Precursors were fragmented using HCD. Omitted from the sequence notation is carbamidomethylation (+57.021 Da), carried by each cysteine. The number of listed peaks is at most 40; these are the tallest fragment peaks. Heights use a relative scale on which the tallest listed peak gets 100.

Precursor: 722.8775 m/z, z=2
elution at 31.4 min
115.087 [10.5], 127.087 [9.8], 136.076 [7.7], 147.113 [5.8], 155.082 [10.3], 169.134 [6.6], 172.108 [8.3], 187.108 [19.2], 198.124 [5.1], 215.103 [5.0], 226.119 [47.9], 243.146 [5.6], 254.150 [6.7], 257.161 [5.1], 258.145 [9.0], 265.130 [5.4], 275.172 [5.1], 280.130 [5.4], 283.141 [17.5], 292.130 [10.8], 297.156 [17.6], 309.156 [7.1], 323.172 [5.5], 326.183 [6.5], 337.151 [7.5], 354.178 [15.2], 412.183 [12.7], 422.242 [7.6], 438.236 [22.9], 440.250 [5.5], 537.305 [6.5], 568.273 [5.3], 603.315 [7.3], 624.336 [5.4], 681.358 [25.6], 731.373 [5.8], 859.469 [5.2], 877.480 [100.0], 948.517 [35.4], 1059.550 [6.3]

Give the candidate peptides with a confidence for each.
{"DVGPQAPVGSVYQK": 0.99}

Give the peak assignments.
127.087: int. GP-CO, 136.076: immonium Y, 147.113: y1+, 155.082: int. GP, 187.108: a2+, 198.124: int. PQ-CO, 215.103: b2+, 226.119: int. PQ, 254.150: int. VGP, 257.161: y2-H2O+, 258.145: y2-NH3+, 275.172: y2+, 283.141: int. GPQ, 292.130: int. YQ, 297.156: int. PQA, 354.178: int. GPQA, 438.236: y3+, 440.250: int. PVGSV, 537.305: y4+, 568.273: b6+, 603.315: int. PVGSVY, 624.336: y5+, 681.358: y6+, 859.469: y8-H2O+, 877.480: y8+, 948.517: y9+, 1059.550: y10-NH3+

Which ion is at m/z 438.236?
m/z 438.236 is assigned as y3+, that is, the last 3 residues (YQK), charge 1+.

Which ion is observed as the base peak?
m/z: 877.480 | Ion: y8+ | Description: the last 8 residues (PVGSVYQK), charge 1+